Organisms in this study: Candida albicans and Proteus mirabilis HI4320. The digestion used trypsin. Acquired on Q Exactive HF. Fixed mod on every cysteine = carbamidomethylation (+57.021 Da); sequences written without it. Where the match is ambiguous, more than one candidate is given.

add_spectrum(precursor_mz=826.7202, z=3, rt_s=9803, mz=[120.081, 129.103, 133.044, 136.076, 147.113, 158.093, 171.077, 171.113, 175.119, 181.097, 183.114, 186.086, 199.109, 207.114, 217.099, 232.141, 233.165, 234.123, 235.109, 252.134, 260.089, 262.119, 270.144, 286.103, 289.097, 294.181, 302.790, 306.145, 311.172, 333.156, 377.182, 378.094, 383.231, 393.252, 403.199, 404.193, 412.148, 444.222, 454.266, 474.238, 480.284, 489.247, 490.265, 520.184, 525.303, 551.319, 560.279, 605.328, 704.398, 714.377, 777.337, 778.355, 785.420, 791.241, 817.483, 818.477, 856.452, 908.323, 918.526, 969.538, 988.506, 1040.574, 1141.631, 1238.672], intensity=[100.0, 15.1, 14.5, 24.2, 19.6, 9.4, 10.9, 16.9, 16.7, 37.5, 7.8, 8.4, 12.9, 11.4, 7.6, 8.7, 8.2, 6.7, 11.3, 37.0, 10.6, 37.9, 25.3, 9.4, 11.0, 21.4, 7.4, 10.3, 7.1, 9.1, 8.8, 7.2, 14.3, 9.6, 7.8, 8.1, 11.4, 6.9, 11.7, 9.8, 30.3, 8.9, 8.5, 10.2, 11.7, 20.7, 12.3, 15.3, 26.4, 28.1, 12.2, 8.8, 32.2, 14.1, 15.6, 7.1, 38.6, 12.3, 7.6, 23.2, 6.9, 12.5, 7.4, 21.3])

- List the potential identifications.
  * ESSCGCAGVFNAPTALAAYASVFK | 0.99

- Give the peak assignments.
  120.081: Imm-F
129.103: y1-H2O+
133.044: Imm-C(cam)
136.076: Imm-Y
147.113: y1+
158.093: internal NA-CO
171.113: internal PT-CO
181.097: internal PT-H2O
186.086: internal NA
199.109: internal PT
207.114: internal AY-CO
234.123: internal FN-CO
235.109: internal AY
252.134: internal APT-H2O
262.119: internal FN
270.144: internal APT
286.103: b3-H2O+
289.097: internal GCA
294.181: y2+
306.145: internal AAY
333.156: internal FNA
377.182: internal AAYA
383.231: internal PTAL
393.252: y3+
454.266: internal PTALA
480.284: y4+
525.303: internal PTALAA
551.319: y5+
714.377: y6+
785.420: y7+
791.241: b8-H2O+
856.452: y8+
908.323: b9+
969.538: y9+
1040.574: y10+
1141.631: y11+
1238.672: y12+

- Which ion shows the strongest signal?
  m/z 120.081 represents Imm-F, namely the immonium ion of phenylalanine.

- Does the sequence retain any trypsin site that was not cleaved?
  No.